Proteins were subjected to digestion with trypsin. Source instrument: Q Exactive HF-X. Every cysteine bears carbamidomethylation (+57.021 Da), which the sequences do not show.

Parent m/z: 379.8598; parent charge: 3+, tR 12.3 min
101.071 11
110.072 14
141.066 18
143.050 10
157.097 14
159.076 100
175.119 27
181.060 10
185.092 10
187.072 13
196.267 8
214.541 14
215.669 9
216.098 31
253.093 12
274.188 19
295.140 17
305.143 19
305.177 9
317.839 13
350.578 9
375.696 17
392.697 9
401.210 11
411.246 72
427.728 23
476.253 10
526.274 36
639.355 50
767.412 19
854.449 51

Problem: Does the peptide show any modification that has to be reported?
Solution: The answer is no.

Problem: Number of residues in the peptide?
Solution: 10 amino acid residues.

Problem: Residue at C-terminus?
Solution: R = arginine.

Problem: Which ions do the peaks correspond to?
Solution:
mz,ion
175.119,y1
274.188,y2
411.246,y3
526.274,y4
639.355,y5
767.412,y6
854.449,y7
427.728,y7^2
476.253,y8^2
317.839,y8^3
187.072,b2
375.696,y6-17^2
159.076,a2
157.097,int PS-28
185.092,int PS
216.098,int SQ
253.093,int DH
101.071,imm. Q
110.072,imm. H

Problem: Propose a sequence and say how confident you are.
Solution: DAPSQLDHVR
How sure: near certain